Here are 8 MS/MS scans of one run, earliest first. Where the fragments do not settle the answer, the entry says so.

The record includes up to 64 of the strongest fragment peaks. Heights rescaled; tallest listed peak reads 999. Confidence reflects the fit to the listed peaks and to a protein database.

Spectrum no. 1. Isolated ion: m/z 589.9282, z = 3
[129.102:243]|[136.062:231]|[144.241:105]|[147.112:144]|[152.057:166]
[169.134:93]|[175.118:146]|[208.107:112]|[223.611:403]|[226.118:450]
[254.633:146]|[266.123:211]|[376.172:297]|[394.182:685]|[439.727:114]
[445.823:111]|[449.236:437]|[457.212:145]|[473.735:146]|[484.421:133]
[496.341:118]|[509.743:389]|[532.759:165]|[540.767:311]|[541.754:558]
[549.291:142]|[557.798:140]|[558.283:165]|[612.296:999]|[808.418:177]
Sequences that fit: {"HQQPQSSS(ph)PVYGSSAK": "50%", "HQQPQS(ph)SSPVYGSSAK": "20%", "HQQPQSS(ph)SPVYGSSAK": "15%"}
Precursor neutral mass: 1766.763 Da
Peak assignments, taking the likeliest candidate:
129.102  y1-H2O
147.112  y1
266.123  b2
376.172  b3-H2O
394.182  b3
449.236  y5
612.296  y6
808.418  y8

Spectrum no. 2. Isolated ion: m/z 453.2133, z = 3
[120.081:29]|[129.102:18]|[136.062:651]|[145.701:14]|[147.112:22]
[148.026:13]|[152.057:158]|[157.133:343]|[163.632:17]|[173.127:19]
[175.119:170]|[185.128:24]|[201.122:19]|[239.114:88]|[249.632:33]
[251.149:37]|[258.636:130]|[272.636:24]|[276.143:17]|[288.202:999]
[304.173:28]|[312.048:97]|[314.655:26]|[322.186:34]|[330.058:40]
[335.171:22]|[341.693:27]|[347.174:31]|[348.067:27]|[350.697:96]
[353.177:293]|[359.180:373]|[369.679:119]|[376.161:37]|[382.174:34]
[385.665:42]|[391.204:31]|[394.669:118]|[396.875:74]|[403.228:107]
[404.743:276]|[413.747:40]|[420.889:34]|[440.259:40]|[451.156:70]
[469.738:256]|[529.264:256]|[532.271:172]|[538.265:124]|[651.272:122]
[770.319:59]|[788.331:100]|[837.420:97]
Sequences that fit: {"ALHTVS(ph)HEDIR": "98%"}
PTMs: phosphorylation on S6
Mass error: -0.5 ppm
Cleavages seen: 7 of 10
Precursor neutral mass: 1356.618 Da
Termini: one end was not made by the enzyme
Peak assignments:
157.133  a2
173.127  TV-CO internal
175.119  y1
185.128  b2
201.122  TV internal
239.114  HT internal
251.149  LH internal
288.202  y2
304.173  b3-H2O
322.186  b3
335.171  y5^2
369.679  y6-H3PO4^2
403.228  y3
469.738  y8-H3PO4^2
532.271  y4
538.265  y9-H3PO4^2
837.420  y7-H3PO4

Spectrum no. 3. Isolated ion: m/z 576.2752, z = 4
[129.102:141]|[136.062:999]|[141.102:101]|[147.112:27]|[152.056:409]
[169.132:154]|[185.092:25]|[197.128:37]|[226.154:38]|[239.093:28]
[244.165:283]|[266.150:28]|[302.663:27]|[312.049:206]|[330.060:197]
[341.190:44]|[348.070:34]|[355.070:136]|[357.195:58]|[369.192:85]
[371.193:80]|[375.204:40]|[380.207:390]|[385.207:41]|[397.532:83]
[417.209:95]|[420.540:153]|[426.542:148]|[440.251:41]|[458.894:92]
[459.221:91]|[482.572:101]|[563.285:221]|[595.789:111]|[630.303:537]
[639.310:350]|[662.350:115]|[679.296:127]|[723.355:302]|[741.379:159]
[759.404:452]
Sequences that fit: {"PSRPPS(ph)HPSAHGSPAPVSTMPK": "95%"}
PTMs: phosphorylation on S6
Mass error: -0.4 ppm
Cleavages seen: 8 of 21
Precursor neutral mass: 2301.072 Da
Peak assignments:
129.102  y1-H2O
147.112  y1
169.132  PV-CO internal
185.092  b2
197.128  PV internal
226.154  y2-H2O
244.165  y2
266.150  PAP internal
302.663  b6-H3PO4^2
341.190  b3
357.195  y3-H2O
371.193  b7-H3PO4^2
375.204  y3
380.207  y7^2
385.207  PVST internal
459.221  y4-NH3
563.285  y5
595.789  b12-H3PO4^2
639.310  b13-H3PO4^2
662.350  y6
679.296  b13-H2O^2
723.355  b15-H3PO4^2
741.379  b7-H3PO4
759.404  y7

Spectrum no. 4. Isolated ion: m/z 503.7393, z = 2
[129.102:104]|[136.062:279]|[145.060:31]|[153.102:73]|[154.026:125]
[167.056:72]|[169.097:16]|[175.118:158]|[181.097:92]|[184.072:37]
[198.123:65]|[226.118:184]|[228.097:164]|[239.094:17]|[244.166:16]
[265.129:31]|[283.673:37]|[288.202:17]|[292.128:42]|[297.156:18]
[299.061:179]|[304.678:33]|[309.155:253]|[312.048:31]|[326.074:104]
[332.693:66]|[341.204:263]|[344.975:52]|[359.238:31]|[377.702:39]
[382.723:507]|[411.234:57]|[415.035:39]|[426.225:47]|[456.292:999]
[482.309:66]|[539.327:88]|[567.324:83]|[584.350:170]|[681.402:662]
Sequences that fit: {"SGT(ph)PQPALR": "99%"}
PTMs: phosphorylation on T3
Mass error: -0.4 ppm
Cleavages seen: 7 of 8
Precursor neutral mass: 1005.464 Da
Termini: one end was not made by the enzyme
Peak assignments:
145.060  b2
169.097  PA internal
175.118  y1
198.123  PQ-CO internal
226.118  PQ internal
228.097  b3-H3PO4
288.202  y2
297.156  QPA internal
326.074  b3
332.693  y6-NH3^2
341.204  y6^2
359.238  y3
382.723  y7-H3PO4^2
411.234  y8-H3PO4^2
456.292  y4
567.324  y5-NH3
584.350  y5
681.402  y6

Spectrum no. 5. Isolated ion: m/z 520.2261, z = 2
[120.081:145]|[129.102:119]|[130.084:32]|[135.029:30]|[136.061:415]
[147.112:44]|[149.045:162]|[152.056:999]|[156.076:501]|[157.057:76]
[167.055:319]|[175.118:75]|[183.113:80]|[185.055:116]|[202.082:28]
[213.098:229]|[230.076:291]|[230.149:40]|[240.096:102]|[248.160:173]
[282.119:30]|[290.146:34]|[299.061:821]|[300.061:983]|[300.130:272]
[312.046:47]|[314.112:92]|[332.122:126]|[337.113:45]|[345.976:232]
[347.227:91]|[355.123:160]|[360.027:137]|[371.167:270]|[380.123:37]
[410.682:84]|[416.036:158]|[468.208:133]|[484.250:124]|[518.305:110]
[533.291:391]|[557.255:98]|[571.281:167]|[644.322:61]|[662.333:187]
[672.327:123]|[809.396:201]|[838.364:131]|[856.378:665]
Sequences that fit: {"LS(ph)STSLASGH": "95%", "LSS(ph)TSLASGH": "5%"}
PTMs: phosphorylation on S2
Mass error: -0.6 ppm
Cleavages seen: 7 of 9
Precursor neutral mass: 1038.438 Da
Termini: one end was not made by the enzyme
Peak assignments, taking the likeliest candidate:
156.076  y1
183.113  b2-H3PO4
213.098  y2
282.119  y3-H2O
300.130  y3
371.167  y4
484.250  y5
571.281  y6
672.327  y7

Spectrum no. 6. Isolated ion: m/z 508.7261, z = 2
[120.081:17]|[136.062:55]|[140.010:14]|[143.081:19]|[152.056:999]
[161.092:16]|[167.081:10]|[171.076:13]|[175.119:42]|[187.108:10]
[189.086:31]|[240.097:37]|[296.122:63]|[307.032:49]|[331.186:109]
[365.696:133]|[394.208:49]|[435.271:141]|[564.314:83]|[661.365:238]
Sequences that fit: {"STS(ph)PEIFR": "98%"}
PTMs: phosphorylation on S3
Mass error: +0.1 ppm
Cleavages seen: 5 of 7
Precursor neutral mass: 1015.438 Da
Termini: one end was not made by the enzyme
Peak assignments:
120.081  F immonium
161.092  a2
171.076  b2-H2O
175.119  y1
189.086  b2
331.186  y5^2
365.696  y6-H3PO4^2
435.271  y3
564.314  y4
661.365  y5

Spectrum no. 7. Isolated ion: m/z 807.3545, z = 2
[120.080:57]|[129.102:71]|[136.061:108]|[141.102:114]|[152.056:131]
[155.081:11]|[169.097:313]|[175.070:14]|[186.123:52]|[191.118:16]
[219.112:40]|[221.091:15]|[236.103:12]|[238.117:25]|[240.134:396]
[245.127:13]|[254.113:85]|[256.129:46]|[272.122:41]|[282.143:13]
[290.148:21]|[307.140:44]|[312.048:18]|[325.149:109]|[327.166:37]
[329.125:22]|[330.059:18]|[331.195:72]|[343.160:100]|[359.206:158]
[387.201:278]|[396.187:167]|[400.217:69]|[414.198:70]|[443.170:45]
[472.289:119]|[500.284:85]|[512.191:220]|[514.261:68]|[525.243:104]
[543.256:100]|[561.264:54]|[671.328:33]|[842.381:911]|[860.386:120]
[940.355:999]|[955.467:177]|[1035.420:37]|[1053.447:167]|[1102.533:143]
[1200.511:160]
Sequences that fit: {"SSPAAFLPAC(cam)NS(ph)PSK": "98%"}
PTMs: carbamidomethylation on C10 and phosphorylation on S12
Mass error: -0.8 ppm
Cleavages seen: 7 of 14
Precursor neutral mass: 1612.694 Da
Termini: one end was not made by the enzyme
Peak assignments:
120.080  F immonium
129.102  y1-H2O
141.102  PA-CO internal
169.097  PA internal
175.070  b2
191.118  AF-CO internal
219.112  AF internal
238.117  SPA-H2O internal
240.134  PAA internal
254.113  b3-H2O
256.129  SPA internal
272.122  b3
290.148  AAF internal
325.149  b4-H2O
327.166  SPAA internal
329.125  PAC(cam) internal
331.195  y3
343.160  b4
387.201  PAAF internal
396.187  b5-H2O
400.217  y4-H3PO4
414.198  b5
443.170  PAC(cam)N internal
500.284  PAAFL internal
514.261  y5-H3PO4
543.256  b6-H2O
561.264  b6
671.328  y13-H3PO4^2
842.381  y8-H3PO4
940.355  y8
955.467  y9-H3PO4
1035.420  y9-H2O
1053.447  y9
1102.533  y10-H3PO4
1200.511  y10

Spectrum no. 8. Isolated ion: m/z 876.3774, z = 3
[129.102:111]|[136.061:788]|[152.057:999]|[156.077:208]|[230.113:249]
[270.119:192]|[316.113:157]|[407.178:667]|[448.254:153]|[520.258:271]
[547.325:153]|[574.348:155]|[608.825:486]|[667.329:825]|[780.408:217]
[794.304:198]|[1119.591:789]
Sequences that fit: {"IGEEQS(ph)AEDAEDGPPELLFIHGGH": "90%"}
PTMs: phosphorylation on S6
Mass error: -4.6 ppm
Cleavages seen: 8 of 23
Precursor neutral mass: 2626.110 Da
Termini: one end was not made by the enzyme
Peak assignments:
156.077  y1
270.119  y3
316.113  GEE internal
407.178  y4
520.258  y5
608.825  y11^2
667.329  y6
780.408  y7
1119.591  y10

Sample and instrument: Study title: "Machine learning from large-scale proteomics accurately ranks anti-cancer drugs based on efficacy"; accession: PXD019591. This sample is of Homo sapiens origin. Urea lysis, trypsin digestion, Oasis HLB desalting, TiO2 phosphopeptide enrichment; LC-MS/MS on Dionex UltiMate 3000 with Q Exactive Plus, 60 min gradient, data-dependent HCD acquisition. The sample: material: cancer cell line. The protease here was trypsin. What were the spectra measured on? Q Exactive Plus.